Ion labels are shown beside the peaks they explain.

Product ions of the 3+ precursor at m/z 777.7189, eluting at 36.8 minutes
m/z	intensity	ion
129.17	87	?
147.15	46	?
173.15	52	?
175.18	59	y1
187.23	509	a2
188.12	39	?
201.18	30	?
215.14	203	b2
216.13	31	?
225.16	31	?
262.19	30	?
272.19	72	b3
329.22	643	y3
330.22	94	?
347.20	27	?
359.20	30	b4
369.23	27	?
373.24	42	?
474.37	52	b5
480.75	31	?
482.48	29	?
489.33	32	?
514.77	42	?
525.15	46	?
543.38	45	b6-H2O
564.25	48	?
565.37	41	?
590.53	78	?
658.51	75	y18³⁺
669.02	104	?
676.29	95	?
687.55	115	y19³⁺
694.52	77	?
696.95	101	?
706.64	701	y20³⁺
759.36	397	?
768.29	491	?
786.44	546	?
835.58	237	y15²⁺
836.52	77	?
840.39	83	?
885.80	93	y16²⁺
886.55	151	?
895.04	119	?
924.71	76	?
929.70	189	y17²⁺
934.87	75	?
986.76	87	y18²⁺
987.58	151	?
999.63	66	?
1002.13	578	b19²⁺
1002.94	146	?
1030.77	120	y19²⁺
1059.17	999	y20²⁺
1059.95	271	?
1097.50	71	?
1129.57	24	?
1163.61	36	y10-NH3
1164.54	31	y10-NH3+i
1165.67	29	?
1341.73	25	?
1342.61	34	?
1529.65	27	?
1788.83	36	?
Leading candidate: TLGSDSTGDTSEKELLRPDPGR (fairly confident, 90%)
Modified residues: none | Molecular formula: C95H159N29O39 | Precursor error: -0.1 ppm | Cleavages seen: 8 of 21 | Protein: Splicing regulator ARVCF (Arvcf, P98203) | Protein's organism: Mus musculus | Observed mass: 2330.135 Da

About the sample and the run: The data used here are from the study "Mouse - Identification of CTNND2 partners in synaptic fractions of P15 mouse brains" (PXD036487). The sample comes from Mus musculus. Recorded for this sample: strain: Swiss; material: brain synaptic membrane fraction; time: postnatal day 15. Enzyme used for proteolysis: trypsin. For these measurements the instrument was Orbitrap Fusion and fragmentation was done by HCD. Fragment masses are of low resolution, good to about 0.5 m/z.